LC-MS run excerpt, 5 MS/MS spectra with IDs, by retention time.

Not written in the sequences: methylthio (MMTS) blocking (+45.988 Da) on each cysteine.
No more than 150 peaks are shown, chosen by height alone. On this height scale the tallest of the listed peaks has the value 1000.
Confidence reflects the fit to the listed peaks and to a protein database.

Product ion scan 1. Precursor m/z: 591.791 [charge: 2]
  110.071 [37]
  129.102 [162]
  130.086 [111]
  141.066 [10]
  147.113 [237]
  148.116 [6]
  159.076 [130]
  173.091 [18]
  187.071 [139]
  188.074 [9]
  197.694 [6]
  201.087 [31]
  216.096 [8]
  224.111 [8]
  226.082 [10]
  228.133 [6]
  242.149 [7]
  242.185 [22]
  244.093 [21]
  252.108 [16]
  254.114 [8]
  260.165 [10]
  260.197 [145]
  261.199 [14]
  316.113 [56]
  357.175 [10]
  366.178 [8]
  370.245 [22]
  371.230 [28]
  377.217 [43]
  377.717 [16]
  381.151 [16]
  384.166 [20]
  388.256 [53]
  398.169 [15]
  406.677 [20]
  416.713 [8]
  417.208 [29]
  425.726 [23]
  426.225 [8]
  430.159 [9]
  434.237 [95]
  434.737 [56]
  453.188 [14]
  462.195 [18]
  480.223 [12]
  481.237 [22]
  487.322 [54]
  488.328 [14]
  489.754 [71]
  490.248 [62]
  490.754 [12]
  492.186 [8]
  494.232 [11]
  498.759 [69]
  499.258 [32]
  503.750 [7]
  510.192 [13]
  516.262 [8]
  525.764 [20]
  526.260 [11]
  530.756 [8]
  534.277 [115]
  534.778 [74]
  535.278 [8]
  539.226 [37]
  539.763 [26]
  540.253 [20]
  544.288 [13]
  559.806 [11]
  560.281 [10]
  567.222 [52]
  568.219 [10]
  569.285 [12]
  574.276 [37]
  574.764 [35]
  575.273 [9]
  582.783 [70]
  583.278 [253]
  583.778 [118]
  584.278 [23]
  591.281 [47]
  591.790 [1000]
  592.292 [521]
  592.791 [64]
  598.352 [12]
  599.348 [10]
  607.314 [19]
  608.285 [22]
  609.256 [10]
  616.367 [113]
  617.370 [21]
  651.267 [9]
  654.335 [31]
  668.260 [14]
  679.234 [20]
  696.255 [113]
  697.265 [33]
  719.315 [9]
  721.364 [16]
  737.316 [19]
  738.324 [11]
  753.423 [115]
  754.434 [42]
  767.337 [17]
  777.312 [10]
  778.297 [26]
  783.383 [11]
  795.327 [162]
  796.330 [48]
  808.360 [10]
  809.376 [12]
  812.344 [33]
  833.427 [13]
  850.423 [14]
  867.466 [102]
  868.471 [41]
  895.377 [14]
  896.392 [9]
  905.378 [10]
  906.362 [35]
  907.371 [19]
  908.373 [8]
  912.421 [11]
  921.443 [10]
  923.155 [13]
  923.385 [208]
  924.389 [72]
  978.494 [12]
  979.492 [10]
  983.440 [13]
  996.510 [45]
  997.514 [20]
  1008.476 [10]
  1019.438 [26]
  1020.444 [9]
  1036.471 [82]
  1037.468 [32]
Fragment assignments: 147.11 is y1; 260.20 is y2; 388.26 is y3; 487.32 is y4; 616.37 is y5; 753.42 is y6; 377.22 is y6++; 867.47 is y7; 434.24 is y7++; 996.51 is y8; 498.76 is y8++; 534.28 is y9++; 187.07 is b2; 316.11 is b3; 430.16 is b4; 567.22 is b5; 696.26 is b6; 795.33 is b7; 398.17 is b7++; 923.39 is b8; 462.20 is b8++; 1036.47 is b9; 129.10 is y1-H2O; 130.09 is y1-NH3; 242.19 is y2-H2O; 370.25 is y3-H2O; 371.23 is y3-NH3; 598.35 is y5-H2O; 425.73 is y7-NH3++; 978.49 is y8-H2O; 489.75 is y8-H2O++; 490.25 is y8-NH3++; 525.76 is y9-NH3++; 679.23 is b6-NH3; 777.31 is b7-H2O; 778.30 is b7-NH3; 905.38 is b8-H2O; 906.36 is b8-NH3; 453.19 is b8-H2O++; 1019.44 is b9-NH3; 159.08 is a2; 668.26 is a6; 767.34 is a7; 1008.48 is a9; 582.78 is precursor-H2O++; 583.28 is precursor-NH3++; 591.79 is precursor++; 173.09 is int AE-CO; 201.09 is int AE; 216.10 is int EN-CO; 226.08 is int EN-H2O; 228.13 is int VQ; 242.15 is int QL; 244.09 is int EN; 252.11 is int NH; 357.18 is int EVQ; 366.18 is int HEV; 381.15 is int ENH; 480.22 is int NHEV; 494.23 is int HEVQ; 510.19 is int ENHE; 110.07 is imm H; 148.12 is y1 isotope; 188.07 is b2 isotope; 261.20 is y2 isotope; 377.72 is y6++ isotope; 426.23 is y7-NH3++ isotope; 434.74 is y7++ isotope; 488.33 is y4 isotope; 490.75 is y8-NH3++ isotope; 499.26 is y8++ isotope; 534.78 is y9++ isotope; 535.28 is y9++ 2nd isotope; 583.78 is precursor-NH3++ isotope; 584.28 is precursor-NH3++ 2nd isotope; 592.29 is precursor++ isotope; 592.79 is precursor++ 2nd isotope; 617.37 is y5 isotope; 697.27 is b6 isotope; 796.33 is b7 isotope; 868.47 is y7 isotope; 907.37 is b8-NH3 isotope; 908.37 is b8-NH3 2nd isotope; 924.39 is b8 isotope; 979.49 is y8-H2O isotope; 997.51 is y8 isotope; 1020.44 is b9-NH3 isotope; 1037.47 is b9 isotope
Candidates, best first: {"DAENHEVQLK": "99%"}
Formula: C49H79N15O19
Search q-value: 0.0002
Neutral mass: 1181.567 Da

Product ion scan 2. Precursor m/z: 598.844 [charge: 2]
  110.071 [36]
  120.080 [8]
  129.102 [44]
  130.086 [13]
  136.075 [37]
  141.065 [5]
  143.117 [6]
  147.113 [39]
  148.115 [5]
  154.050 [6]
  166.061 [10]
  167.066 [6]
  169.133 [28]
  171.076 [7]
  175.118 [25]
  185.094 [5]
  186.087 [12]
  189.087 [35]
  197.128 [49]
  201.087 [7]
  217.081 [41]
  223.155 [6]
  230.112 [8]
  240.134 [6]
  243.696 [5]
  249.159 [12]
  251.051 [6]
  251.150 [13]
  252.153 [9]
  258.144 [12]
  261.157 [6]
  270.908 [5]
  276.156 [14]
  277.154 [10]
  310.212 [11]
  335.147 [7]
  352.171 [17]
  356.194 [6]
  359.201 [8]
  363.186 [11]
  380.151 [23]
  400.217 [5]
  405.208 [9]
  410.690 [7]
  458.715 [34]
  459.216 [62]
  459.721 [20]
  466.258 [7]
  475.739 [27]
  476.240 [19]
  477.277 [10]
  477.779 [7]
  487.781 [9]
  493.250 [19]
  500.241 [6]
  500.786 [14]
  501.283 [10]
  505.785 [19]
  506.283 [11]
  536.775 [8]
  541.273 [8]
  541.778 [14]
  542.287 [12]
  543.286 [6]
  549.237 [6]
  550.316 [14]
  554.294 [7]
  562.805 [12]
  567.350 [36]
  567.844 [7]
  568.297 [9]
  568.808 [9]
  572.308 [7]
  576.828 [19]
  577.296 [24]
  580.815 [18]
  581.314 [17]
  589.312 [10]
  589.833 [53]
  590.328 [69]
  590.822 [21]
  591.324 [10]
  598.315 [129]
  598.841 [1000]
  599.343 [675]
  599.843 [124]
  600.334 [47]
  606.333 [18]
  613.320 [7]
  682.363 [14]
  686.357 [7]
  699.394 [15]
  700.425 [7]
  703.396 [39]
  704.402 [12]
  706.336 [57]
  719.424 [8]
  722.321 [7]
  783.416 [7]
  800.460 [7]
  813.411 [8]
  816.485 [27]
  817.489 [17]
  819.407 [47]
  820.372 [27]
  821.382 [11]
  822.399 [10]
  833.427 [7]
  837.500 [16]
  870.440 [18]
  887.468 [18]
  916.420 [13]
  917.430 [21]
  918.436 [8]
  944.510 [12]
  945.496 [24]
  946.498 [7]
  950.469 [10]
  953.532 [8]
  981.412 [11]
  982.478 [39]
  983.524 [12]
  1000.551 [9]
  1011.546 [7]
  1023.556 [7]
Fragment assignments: 175.12 is y1; 359.20 is y3; 699.39 is y6; 887.47 is y8; 1000.55 is y9; 500.79 is y9++; 550.32 is y10++; 197.13 is b2; 310.21 is b3; 682.36 is y6-NH3; 783.42 is y7-NH3; 870.44 is y8-NH3; 983.52 is y9-NH3; 169.13 is a2; 589.83 is precursor-H2O++; 590.33 is precursor-NH3++; 598.84 is precursor++; 599.34 is precursor++ isotope; 599.84 is precursor++ 2nd isotope
Candidates, best first: {"PVLSTPSRPSR": "98%"}
Formula: C51H89N17O16
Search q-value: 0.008
Neutral mass: 1195.673 Da

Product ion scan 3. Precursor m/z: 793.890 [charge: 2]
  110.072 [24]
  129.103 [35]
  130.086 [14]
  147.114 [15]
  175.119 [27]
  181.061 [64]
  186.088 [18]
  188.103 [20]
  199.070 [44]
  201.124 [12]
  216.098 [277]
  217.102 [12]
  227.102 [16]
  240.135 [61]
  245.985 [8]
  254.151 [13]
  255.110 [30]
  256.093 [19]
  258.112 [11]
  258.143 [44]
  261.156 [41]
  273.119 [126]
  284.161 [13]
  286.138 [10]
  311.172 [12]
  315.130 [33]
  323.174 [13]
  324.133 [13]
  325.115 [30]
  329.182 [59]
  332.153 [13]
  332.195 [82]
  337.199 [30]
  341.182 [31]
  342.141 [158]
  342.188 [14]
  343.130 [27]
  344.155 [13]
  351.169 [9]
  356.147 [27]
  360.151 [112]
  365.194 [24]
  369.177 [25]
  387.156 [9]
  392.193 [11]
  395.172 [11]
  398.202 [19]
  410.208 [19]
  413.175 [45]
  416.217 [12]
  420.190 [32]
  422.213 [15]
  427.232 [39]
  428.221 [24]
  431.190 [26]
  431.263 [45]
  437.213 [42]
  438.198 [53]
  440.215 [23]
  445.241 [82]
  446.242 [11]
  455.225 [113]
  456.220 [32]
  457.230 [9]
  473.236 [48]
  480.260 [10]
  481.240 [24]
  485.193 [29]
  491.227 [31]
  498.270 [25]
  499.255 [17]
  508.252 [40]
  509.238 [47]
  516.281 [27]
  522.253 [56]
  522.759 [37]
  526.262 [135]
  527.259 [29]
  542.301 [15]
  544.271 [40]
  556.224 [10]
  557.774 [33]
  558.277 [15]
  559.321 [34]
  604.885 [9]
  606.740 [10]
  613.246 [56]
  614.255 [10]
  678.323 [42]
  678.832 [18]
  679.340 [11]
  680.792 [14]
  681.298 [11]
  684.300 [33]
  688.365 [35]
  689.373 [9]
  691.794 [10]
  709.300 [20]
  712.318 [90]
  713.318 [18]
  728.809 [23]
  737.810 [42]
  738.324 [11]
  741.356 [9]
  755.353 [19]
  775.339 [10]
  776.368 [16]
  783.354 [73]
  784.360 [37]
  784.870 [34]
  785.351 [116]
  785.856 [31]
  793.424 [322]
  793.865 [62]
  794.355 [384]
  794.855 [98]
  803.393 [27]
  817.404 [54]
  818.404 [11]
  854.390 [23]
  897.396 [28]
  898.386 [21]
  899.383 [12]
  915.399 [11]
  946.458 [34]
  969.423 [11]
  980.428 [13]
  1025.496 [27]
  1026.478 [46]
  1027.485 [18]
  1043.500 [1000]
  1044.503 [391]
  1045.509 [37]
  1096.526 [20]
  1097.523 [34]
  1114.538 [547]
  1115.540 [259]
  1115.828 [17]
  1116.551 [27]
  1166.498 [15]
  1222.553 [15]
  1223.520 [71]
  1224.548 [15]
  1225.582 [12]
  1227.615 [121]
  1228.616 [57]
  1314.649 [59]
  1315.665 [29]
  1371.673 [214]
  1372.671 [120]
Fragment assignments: 147.11 is y1; 261.16 is y2; 332.20 is y3; 431.26 is y4; 559.32 is y5; 688.37 is y6; 817.40 is y7; 946.46 is y8; 1043.50 is y9; 522.25 is y9++; 1114.54 is y10; 557.77 is y10++; 1227.62 is y11; 1314.65 is y12; 1371.67 is y13; 216.10 is b2; 273.12 is b3; 360.15 is b4; 473.24 is b5; 544.27 is b6; 129.10 is y1-H2O; 130.09 is y1-NH3; 1025.50 is y9-H2O; 1026.48 is y9-NH3; 1096.53 is y10-H2O; 1097.52 is y10-NH3; 199.07 is b2-NH3; 255.11 is b3-H2O; 256.09 is b3-NH3; 342.14 is b4-H2O; 343.13 is b4-NH3; 455.23 is b5-H2O; 526.26 is b6-H2O; 188.10 is a2; 445.24 is a5; 516.28 is a6; 186.09 is int QG; 201.12 is int SI; 227.10 is int PE; 240.14 is int GSI-H2O; 258.14 is int GSI; 329.18 is int GSIA; 356.15 is int PEE; 613.25 is int PEEEQ; 712.32 is int PEEEQV; 217.10 is b2 isotope; 446.24 is a5 isotope; 522.76 is y9++ isotope; 558.28 is y10++ isotope; 614.26 is int PEEEQ isotope; 689.37 is y6 isotope; 713.32 is int PEEEQV isotope; 818.40 is y7 isotope; 1027.49 is y9-NH3 isotope; 1044.50 is y9 isotope; 1045.51 is y9 2nd isotope; 1115.54 is y10 isotope; 1116.55 is y10 2nd isotope; 1228.62 is y11 isotope; 1372.67 is y13 isotope
Candidates, best first: {"SQGSIAPEEEQVANK": "99%"}
Formula: C65H107N19O27
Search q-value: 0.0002
Neutral mass: 1585.765 Da

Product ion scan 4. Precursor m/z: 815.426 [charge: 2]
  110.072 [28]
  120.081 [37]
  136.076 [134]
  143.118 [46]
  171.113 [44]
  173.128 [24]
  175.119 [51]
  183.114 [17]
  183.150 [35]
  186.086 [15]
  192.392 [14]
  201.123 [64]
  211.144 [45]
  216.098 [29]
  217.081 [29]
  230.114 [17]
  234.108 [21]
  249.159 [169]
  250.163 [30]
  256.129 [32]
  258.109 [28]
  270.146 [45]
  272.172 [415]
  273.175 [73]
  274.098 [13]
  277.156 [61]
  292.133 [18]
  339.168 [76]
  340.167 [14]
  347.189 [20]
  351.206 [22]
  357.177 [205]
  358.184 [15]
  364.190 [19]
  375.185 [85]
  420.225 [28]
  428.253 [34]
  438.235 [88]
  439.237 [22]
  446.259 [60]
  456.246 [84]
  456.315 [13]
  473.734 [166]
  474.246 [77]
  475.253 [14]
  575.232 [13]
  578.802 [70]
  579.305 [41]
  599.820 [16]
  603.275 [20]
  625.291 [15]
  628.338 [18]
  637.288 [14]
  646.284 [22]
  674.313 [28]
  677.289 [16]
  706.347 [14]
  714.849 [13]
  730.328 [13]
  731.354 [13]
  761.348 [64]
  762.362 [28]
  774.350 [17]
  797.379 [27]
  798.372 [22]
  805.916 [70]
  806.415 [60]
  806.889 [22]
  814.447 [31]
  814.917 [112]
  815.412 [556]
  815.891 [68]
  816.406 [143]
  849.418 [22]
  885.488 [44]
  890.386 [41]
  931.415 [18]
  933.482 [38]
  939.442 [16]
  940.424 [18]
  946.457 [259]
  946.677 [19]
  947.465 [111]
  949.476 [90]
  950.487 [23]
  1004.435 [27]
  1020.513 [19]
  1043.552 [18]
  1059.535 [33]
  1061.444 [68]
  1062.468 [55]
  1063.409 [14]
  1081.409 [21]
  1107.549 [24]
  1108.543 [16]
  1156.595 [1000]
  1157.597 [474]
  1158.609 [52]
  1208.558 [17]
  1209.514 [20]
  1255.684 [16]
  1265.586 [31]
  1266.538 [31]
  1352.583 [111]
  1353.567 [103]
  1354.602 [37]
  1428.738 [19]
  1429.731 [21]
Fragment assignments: 175.12 is y1; 762.36 is y8; 849.42 is y9; 946.46 is y10; 473.73 is y10++; 1059.54 is y11; 1156.60 is y12; 578.80 is y12++; 1255.68 is y13; 628.34 is y13++; 1429.73 is y15; 201.12 is b2; 375.19 is b4; 183.11 is b2-H2O; 270.15 is b3-H2O; 357.18 is b4-H2O; 456.25 is b5-H2O; 173.13 is a2; 183.15 is int PL-CO; 211.14 is int PL; 216.10 is int GGT; 579.31 is y12++ isotope; 947.47 is y10 isotope; 1157.60 is y12 isotope; 1158.61 is y12 2nd isotope
Candidates, best first: {"VTSSVPLPSGGTSTPSR": "99%"}
Formula: C68H116N20O26
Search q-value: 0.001
Neutral mass: 1628.837 Da

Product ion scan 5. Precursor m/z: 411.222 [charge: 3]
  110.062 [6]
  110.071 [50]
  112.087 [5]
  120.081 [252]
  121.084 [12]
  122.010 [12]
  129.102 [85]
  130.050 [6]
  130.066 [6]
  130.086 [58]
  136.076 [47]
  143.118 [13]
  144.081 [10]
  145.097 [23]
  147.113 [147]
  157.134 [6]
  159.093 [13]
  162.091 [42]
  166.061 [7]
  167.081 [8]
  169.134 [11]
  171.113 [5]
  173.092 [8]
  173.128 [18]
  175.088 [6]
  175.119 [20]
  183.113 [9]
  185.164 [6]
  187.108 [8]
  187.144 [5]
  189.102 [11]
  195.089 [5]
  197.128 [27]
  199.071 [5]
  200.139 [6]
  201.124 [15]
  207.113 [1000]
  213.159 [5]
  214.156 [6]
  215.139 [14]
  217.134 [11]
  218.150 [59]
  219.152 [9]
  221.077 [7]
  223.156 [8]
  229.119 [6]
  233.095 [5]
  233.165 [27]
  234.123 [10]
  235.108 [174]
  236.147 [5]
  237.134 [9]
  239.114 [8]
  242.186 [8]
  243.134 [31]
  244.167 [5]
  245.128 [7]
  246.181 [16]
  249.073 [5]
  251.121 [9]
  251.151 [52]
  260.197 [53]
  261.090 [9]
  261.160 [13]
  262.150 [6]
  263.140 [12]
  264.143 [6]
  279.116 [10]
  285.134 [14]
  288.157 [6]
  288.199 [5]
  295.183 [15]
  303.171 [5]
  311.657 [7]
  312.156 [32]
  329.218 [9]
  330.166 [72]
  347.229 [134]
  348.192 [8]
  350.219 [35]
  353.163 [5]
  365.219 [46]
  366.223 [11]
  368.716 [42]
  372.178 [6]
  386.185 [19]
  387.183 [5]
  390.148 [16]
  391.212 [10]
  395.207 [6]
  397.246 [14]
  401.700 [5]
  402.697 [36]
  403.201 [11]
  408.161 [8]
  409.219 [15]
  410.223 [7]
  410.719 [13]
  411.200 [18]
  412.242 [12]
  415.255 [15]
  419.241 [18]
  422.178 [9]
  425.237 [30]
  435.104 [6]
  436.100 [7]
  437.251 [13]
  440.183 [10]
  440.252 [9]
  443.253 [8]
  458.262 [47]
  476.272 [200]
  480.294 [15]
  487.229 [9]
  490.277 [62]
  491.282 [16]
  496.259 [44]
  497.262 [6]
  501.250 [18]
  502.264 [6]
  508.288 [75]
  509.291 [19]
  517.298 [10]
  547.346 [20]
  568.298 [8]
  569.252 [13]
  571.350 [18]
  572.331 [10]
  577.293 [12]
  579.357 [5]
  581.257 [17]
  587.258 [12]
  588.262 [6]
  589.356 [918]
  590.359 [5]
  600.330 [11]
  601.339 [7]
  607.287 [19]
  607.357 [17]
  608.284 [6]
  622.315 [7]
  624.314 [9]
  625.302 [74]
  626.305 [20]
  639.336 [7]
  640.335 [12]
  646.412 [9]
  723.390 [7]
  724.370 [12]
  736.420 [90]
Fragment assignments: 147.11 is y1; 218.15 is y2; 365.22 is y3; 183.11 is y3++; 496.26 is y4; 625.30 is y5; 724.37 is y6; 251.15 is b2; 350.22 is b3; 437.25 is b4; 508.29 is b5; 607.36 is b6; 129.10 is y1-H2O; 130.09 is y1-NH3; 200.14 is y2-H2O; 201.12 is y2-NH3; 348.19 is y3-NH3; 607.29 is y5-H2O; 419.24 is b4-H2O; 490.28 is b5-H2O; 223.16 is a2; 480.29 is a5; 143.12 is int AV-CO; 171.11 is int AV; 187.11 is int VS; 229.12 is int VE; 233.10 is int EM-CO; 237.13 is int HV; 251.12 is int MF-CO; 261.09 is int EM; 279.12 is int MF; 390.15 is int EMF-H2O; 395.21 is int HVSA; 408.16 is int EMF; 110.07 is imm H; 120.08 is imm F; 121.08 is imm F isotope; 219.15 is y2 isotope; 366.22 is y3 isotope; 491.28 is b5-H2O isotope; 497.26 is y4 isotope; 509.29 is b5 isotope; 626.31 is y5 isotope
Candidates, best first: {"LHVSAVEMFAK": "99%"}
Formula: C56H90N14O15S
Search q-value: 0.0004
Neutral mass: 1230.644 Da

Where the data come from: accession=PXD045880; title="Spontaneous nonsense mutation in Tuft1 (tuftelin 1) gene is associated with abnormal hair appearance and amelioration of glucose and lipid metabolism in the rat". The sample was prepared from Rattus norvegicus. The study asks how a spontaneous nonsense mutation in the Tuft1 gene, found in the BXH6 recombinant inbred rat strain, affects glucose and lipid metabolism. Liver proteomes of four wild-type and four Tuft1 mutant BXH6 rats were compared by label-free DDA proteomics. Liver powder solubilised in 1% SDS, reduced with TCEP, alkylated with MMTS, SP4 cleanup, Lys-C/trypsin digestion, C18 desalting; 50 cm C18 nanoLC, 120 min gradient, Orbitrap Exploris 480 DDA with FAIMS (-40/-60 V). Recorded for this sample: strain: BXH6 recombinant inbred; material: liver; genotype: wild type. The proteins had been digested by trypsin. The peptide ions were fragmented by HCD; the mass spectrometer was Orbitrap Exploris 480.